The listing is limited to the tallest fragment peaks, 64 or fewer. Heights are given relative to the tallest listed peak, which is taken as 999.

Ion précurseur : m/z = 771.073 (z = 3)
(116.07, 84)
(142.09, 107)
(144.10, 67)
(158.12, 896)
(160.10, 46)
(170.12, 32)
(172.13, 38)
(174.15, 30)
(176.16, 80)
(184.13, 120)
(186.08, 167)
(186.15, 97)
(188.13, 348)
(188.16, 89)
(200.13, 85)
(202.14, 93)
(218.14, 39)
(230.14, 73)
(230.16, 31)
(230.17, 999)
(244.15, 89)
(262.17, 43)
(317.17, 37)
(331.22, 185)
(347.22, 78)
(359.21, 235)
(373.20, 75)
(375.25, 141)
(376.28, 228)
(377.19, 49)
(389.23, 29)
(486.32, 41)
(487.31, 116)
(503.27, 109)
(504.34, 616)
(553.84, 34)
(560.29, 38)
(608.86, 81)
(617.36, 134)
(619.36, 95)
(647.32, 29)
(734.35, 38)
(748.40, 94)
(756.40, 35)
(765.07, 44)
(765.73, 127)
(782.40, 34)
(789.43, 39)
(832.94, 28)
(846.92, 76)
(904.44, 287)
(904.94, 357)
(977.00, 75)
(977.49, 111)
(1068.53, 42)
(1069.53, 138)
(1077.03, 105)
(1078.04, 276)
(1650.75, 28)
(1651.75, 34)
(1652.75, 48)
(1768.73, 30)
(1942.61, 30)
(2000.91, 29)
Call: [+229.1629]-EGSGSSGTGEQK[+229.1629]EDQK[+229.1629]
Match confidence: high
Calculated monoisotopic mass: 2310.1908 Da
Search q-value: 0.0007
Observed mass: 2310.197 Da
Order taken from the database: G2-S3, G7-E10, Q11-K12
Labelled peaks:
mz,ion
230.17,whole tag
504.34,y2
904.94,b14(2+) 13C
904.44,b14(2+)
359.21,b1
376.28,y1
331.22,a1
617.36,y6(2+)
487.31,y2-17
503.27,b3
619.36,y3
748.40,y4
244.15,y2-17(2+)
608.86,y6-17(2+)
846.92,b13(2+)
977.00,y15(2+)
765.07,p-18(3+)
486.32,y2-18
789.43,y10(2+)
560.29,b4
734.35,b6
782.40,b12(2+)
647.32,b5

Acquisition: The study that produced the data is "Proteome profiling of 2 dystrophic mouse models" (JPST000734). The biological source of the sample is Mus musculus. Experimental condition: strain: C57BL/6 background; material: tibialis anterior muscle; health: mixed: healthy and Duchenne muscular dystrophy models; time: 80 weeks of age; multiplexed genotypes: wild type, mdx, mdx52 (3 mice each); fraction: IEF fraction 41. Proteins were digested with trypsin. Tandem mass spectra were obtained on Q Exactive by means of HCD fragmentation.